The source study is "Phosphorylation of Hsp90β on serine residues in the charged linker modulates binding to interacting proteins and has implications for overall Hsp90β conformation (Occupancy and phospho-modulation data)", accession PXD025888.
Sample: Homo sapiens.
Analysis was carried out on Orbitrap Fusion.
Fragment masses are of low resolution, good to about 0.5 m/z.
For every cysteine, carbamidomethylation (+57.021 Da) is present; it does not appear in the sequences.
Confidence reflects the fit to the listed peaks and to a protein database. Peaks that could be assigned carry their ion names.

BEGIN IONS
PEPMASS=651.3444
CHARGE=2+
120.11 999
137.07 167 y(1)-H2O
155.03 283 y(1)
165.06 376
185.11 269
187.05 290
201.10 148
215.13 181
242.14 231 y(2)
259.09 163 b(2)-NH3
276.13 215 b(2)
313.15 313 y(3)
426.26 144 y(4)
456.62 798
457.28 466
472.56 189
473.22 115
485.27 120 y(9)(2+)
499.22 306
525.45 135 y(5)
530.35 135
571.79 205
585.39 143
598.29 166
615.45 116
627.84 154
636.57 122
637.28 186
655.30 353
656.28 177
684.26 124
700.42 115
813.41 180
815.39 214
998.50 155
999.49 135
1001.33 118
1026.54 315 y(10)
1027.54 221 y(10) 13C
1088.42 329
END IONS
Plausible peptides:
1) FQGEDTVVIASK(+8), 0.99
Modified residues: a heavy SILAC label on K12
Calculated monoisotopic mass: 1300.6754 Da
Matched intensity: 24%
Bond coverage: 7 of 11
Protein: Kinesin-1 heavy chain (KIF5B, P33176)
Species: Homo sapiens
Precursor neutral mass: 1300.674 Da
Residues whose order the peaks leave open: F1-Q2, E4-V7